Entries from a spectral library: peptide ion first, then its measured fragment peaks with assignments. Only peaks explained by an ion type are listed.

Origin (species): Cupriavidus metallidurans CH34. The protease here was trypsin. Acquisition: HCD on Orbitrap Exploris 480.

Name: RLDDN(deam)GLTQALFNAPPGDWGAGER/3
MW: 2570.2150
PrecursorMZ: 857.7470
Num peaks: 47
186.087 8 int NA
212.103 9 int TQ-18
230.114 6 int TQ
233.165 5 int LF-28
261.159 6 int LF
262.117 13 int FN
333.155 7 int FNA
367.161 8 int PPGD
375.205 5 int LFN
385.216 10 b3
434.709 20 b8-18^2+
443.717 13 b8^2+
472.714 19 y9^2+
489.242 10 y5
498.742 10 b9-18^2+
500.244 17 b4
507.747 9 b9^2+
521.241 59 y10^2+
534.256 6 b10-18^2+
543.265 30 b10^2+
598.251 5 b5-17
615.273 33 b5
672.294 10 b6
675.321 42 y6
757.383 9 a7
765.882 10 b14^2+
785.382 22 b7
790.347 5 y7
847.376 11 y8
868.412 8 b8-18
886.424 12 b8
944.421 42 y9
1014.479 16 b9
1041.472 100 y10
1057.522 7 a10
1085.523 46 b10
1112.508 12 y11
1170.608 9 a11
1198.605 24 b11
1226.553 15 y12
1356.597 5 y13-17
1373.620 10 y13
1459.721 7 b13
1502.756 12 a14
1503.752 13 a14 M+1
1530.751 11 b14
1531.763 11 b14 M+1
How sure: high, 99%

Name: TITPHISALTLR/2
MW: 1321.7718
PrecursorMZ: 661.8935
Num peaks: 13
158.093 17 y1-17
175.119 100 y1
187.144 96 a2
215.139 64 b2
332.196 13 b6^2+
455.777 79 y8^2+
504.303 50 y9^2+
545.823 12 y10-18^2+
554.825 11 y10^2+
773.486 85 y7
910.546 30 y8
1007.600 85 y9
1108.639 37 y10
How sure: high, 99%

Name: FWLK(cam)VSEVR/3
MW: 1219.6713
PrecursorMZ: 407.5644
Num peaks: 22
158.092 6 y1-17
159.091 50 imm. W
175.118 26 y1
217.082 4 int SE
257.161 6 y2-17
274.187 49 y2
299.209 3 int LK(cam)
306.159 23 a2
334.156 10 b2
385.216 2 y3-18
387.727 35 y6^2+
398.276 4 int LK(cam)V
403.230 8 y3
444.268 23 y7^2+
472.254 3 y4-18
490.261 60 y4
528.793 4 y8-17^2+
537.308 8 y8^2+
571.324 3 y5-18
589.329 100 y5
774.446 47 y6
887.524 14 y7
How sure: fairly high, 90%

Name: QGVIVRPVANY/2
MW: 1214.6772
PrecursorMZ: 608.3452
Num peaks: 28
136.076 100 imm. Y
158.092 20 a2
168.077 43 b2-18
169.061 11 b2-17
169.133 10 int PV-28
182.081 29 y1
186.087 45 b2
197.129 11 int PV
257.159 9 a3
267.145 19 b3-18
268.129 17 b3-17
279.097 24 y2-17
285.156 38 b3
381.216 8 b4-17
509.298 17 b10-17^2+
517.813 10 b10^2+
599.342 33 p-18^2+
702.358 16 y6-17
719.383 23 y6
801.421 14 y7-17
818.450 46 y7
832.502 16 b8-17
914.515 8 y8-17
920.567 11 b9
931.536 68 y8
1017.592 17 b10-17
1030.605 29 y9
1087.619 29 y10
How sure: high, 99%